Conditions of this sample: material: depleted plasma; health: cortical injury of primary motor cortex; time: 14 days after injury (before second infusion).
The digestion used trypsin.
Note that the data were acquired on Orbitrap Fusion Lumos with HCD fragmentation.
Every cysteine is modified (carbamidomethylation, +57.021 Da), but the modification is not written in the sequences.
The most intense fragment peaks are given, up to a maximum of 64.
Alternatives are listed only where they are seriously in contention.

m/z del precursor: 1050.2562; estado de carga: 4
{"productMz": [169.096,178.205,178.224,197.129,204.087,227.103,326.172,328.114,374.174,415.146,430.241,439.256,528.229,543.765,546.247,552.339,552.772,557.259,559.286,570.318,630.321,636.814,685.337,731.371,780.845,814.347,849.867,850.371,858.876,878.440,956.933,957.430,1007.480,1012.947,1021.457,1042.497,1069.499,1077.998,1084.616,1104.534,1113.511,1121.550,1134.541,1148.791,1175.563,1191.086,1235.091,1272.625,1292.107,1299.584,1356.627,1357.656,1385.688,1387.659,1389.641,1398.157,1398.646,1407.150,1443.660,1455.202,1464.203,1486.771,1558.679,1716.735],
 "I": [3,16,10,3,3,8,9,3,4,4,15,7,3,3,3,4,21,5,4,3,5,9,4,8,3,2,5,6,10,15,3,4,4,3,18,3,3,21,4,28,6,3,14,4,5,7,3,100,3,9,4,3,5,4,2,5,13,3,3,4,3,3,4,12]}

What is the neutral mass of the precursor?
Evaluating 4 × (m/z − 1.00728) gives 4196.996 Da.

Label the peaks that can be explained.
430.241 (y4); 559.286 (y5 +E); 630.321 (y6 +A); 731.371 (y7 +T); 878.440 (y8 +F); 1007.480 (y9 +E); 1104.534 (y10 +P); 552.772 (y10 2+); 1175.563 (y11 +A); 1272.625 (y12 +P); 636.814 (y12 2+); 1385.688 (y13 +L); 1486.771 (y14 +T); 570.318 (b4); 685.337 (b5 +D); 1113.511 (b9); 557.259 (b9 2+); 1299.584 (b10 +W); 1443.660 (b12 +SG); 1558.679 (b13 +D); 1716.735 (b15 +SA); 858.876 (b15 2+); 956.933 (b17 2+ +PV); 1021.457 (b18 2+ +E); 1077.998 (b19 2+ +L); 1134.541 (b20 2+ +I); 1191.086 (b21 2+ +L); 1292.107 (b23 2+ +SD); 1356.627 (b24 2+ +E); 1407.150 (b25 2+ +T); 543.765 (y10-H2O 2+); 814.347 (b14-H2O 2+); 849.867 (b15-H2O 2+); 850.371 (b15-NH3 2+); 1012.947 (b18-NH3 2+); 1069.499 (b19-NH3 2+); 1398.157 (b25-H2O 2+); 1398.646 (b25-NH3 2+); 1455.202 (b26-NH3 2+); 169.096 (int(AP)); 197.129 (int(PV)); 227.103 (int(PE)); 326.172 (int(PVE)); 374.174 (int(PEF)); 439.256 (int(PVEL)); 552.339 (int(PVELI)); 957.430 (b17 2+ M+1)

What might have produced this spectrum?
  YRLHDNENAWSGDSAPVELILSDETLPAPEFTAEPASR: 99%

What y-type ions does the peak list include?
y4, y5, y6, y7, y8, y9, y10, y11, y12, y13 and y14.